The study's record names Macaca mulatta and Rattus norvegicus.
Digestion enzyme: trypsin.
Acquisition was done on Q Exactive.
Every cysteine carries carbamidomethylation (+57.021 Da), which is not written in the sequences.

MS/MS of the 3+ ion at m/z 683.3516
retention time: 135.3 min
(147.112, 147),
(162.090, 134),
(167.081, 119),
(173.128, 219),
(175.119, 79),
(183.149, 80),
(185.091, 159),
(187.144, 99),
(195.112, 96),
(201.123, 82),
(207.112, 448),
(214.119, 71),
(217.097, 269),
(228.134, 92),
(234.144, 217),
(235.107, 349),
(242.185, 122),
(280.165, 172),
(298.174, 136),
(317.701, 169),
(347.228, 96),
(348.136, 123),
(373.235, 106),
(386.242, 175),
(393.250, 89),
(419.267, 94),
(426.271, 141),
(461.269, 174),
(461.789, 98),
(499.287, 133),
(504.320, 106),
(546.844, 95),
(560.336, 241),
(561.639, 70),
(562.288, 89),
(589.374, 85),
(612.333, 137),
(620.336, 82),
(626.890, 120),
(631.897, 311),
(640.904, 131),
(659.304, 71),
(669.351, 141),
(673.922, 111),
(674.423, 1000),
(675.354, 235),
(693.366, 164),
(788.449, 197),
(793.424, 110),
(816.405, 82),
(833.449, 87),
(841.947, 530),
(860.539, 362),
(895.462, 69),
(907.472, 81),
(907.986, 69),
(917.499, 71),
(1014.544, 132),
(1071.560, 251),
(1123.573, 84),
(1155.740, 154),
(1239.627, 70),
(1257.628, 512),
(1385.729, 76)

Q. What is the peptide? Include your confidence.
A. FSMPSLKGEGPELDVNLSK
ID confidence: 0.99
Runners-up: n/a

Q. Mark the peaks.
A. {"y16^2": 841.95, "y12": 1257.63, "a2": 207.11, "b2": 235.11, "b2-18": 217.10, "y10": 1071.56, "y5": 560.34, "int(SL-28)": 173.13, "y2": 234.14, "y7": 788.45, "int(SLKG)": 386.24, "y4": 461.27, "int(PSL-18)": 280.17, "y13^2": 693.37, "int(PS)": 185.09, "y1": 147.11, "int(PSLK)": 426.27, "int(PSLKGE)": 612.33, "int(PSL)": 298.17, "y9": 1014.54, "b3-18": 348.14, "int(LK)": 242.19, "int(PS-18)": 167.08, "y15^2": 793.42, "y3": 347.23, "int(NL)": 228.13, "int(SL)": 201.12, "y17^2": 907.47, "y13": 1385.73, "y8": 917.50, "int(VN)": 214.12, "y12-18": 1239.63, "y16^3": 561.64}